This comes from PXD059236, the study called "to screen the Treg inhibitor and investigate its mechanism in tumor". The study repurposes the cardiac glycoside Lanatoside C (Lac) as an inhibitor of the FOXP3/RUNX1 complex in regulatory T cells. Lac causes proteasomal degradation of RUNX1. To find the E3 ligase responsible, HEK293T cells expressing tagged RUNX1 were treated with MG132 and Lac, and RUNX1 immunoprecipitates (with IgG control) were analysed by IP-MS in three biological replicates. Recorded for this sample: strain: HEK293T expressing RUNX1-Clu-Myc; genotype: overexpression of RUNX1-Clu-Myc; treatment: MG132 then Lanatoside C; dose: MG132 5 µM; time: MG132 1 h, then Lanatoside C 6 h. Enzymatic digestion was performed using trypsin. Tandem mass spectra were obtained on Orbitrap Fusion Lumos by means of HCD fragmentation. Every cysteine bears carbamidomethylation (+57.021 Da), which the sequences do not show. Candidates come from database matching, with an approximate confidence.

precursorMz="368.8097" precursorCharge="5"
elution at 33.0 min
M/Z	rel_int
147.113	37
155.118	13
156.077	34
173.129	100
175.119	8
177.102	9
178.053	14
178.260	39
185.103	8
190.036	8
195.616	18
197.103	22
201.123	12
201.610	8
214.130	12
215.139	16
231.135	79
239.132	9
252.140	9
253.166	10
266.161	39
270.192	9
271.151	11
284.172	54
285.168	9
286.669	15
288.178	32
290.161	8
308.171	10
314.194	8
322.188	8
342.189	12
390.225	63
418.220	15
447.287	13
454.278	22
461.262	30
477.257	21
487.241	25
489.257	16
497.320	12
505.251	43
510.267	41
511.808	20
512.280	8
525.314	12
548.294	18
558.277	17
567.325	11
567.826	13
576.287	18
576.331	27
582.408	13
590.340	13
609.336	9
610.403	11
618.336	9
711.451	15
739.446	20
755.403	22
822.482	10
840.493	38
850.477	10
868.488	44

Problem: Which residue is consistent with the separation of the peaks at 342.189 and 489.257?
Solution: They sit 147.068 apart, and that matches phenylalanine (F) (residue mass 147.068).

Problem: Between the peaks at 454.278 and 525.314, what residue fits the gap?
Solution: Observed 71.036, residue mass 71.037, matched to alanine (A).

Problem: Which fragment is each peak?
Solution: 147.113 y1 +K, 284.172 y2 +H, 454.278 y4 +GI, 525.314 y5 +A, 447.287 y8^2 +LRV, 511.808 y9^2 +E, 576.331 y10^2 +E, 285.168 b3 +AGR, 342.189 b4 +G, 489.257 b5 +F, 576.287 b6 +S, 266.161 y2-H2O, 567.325 y10-H2O^2, 558.277 b6-H2O, 314.194 a4, 461.262 a5, 548.294 a6, 271.151 int GRG, 308.171 int GIH, 418.220 int GRGF, 567.826 y10-H2O^2 M+1

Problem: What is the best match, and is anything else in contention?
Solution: AGRGFSLEELRVAGIHK (confidence 99%)

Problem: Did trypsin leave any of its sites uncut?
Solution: 2; cleavage was missed after R3 and R11.